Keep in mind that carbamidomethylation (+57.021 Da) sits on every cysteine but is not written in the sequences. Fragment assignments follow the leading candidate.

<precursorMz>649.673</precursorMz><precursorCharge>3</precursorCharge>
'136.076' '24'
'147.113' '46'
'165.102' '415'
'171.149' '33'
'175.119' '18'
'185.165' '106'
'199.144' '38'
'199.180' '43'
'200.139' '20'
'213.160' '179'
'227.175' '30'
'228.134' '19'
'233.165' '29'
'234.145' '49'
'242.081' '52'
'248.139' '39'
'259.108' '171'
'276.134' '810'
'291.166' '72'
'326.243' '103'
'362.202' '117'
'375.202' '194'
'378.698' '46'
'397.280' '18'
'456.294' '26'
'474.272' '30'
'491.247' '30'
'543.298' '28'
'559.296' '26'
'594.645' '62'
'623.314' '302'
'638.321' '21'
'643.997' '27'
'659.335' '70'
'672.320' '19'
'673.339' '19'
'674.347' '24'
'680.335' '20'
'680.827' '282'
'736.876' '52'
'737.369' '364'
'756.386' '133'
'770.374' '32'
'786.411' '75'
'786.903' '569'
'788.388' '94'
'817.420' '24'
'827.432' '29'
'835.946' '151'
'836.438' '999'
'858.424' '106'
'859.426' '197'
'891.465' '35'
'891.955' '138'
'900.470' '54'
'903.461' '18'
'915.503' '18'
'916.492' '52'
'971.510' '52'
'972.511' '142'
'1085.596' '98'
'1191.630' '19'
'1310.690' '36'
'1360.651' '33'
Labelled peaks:
m/z 147.113: y1+
m/z 234.145: y2+
m/z 248.139: a2+
m/z 259.108: b2-NH3+
m/z 276.134: b2+
m/z 291.166: y3+
m/z 362.202: y4+
m/z 375.202: b3+
m/z 378.698: y8++
m/z 474.272: b4+
m/z 491.247: y5+
m/z 623.314: y12++
m/z 659.335: y7+
m/z 680.335: y13++
m/z 736.876: y14++
m/z 756.386: y8+
m/z 786.411: y15++
m/z 827.432: y16-NH3++
m/z 835.946: y16++
m/z 903.461: y9+
Assignment: FQVVINGREFPPAEAGSK with an M+1 precursor, high
Mods: none | Theoretical neutral mass: 1945.0058 Da | Precursor neutral mass: 1945.997 Da (M+1 peak) | Stretches of unproven order: F1-Q2, G7-E9, P12-A13

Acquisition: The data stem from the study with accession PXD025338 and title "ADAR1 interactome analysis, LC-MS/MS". Organism: Homo sapiens. Sample details: strain: HEK-293T; material: cells. Peptides were produced with trypsin as the protease. Mass spectrometer: Q Exactive. Fragmentation method: HCD.